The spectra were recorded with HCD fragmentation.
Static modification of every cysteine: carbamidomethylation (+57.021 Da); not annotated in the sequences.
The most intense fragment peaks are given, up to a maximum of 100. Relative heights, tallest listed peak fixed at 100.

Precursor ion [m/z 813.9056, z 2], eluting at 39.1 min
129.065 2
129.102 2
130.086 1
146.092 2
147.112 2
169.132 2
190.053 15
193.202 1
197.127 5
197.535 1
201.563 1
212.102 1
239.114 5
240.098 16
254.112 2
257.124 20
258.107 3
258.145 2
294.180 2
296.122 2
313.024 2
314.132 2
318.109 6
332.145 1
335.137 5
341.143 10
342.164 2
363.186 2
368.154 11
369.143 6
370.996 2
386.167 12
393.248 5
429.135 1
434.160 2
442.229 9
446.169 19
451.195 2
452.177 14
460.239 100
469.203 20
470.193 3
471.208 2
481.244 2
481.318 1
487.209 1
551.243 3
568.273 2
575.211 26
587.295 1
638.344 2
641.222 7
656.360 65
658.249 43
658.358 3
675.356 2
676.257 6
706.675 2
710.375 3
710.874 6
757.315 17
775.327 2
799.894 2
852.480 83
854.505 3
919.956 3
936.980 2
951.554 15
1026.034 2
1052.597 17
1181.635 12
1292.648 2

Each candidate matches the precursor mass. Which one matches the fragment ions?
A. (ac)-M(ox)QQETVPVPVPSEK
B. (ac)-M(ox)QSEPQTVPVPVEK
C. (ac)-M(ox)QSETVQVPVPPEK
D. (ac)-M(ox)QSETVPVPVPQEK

(ac)-M(ox)QQETVPVPVPSEK, option A. Series b and y, matched ions: 14 for A, 3 for B, 3 for C and 3 for D.

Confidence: high
Ion assignments: 460.24 [y4], 852.48 [y8], 656.36 [y6], 658.25 [b5-H2O], 575.21 [b4], 257.12 [internal-QQ], 446.17 [b3], 757.32 [b6-H2O], 1052.60 [y10], 240.10 [internal-QE-H2O], 190.05 [b1], 951.55 [y9], 1181.64 [y11], 386.17 [internal-QQE], 368.15 [internal-QQE-H2O], 442.23 [y4-H2O], 318.11 [b2], 676.26 [b5], 710.87 [y13-NH3++], 393.25 [internal-VPVP], 197.13 [internal-VP], 710.38 [y13-H2O++], 258.11 [internal-QE], 296.12 [internal-PSE-H2O], 314.13 [internal-PSE], 169.13 [internal-VP-CO], 147.11 [y1], 258.15 [y2-H2O], 638.34 [y6-H2O], 775.33 [b6], 129.10 [y1-H2O], 294.18 [internal-PVP], 254.11 [b2-CH4SO], 363.19 [y3], 130.09 [y1-NH3]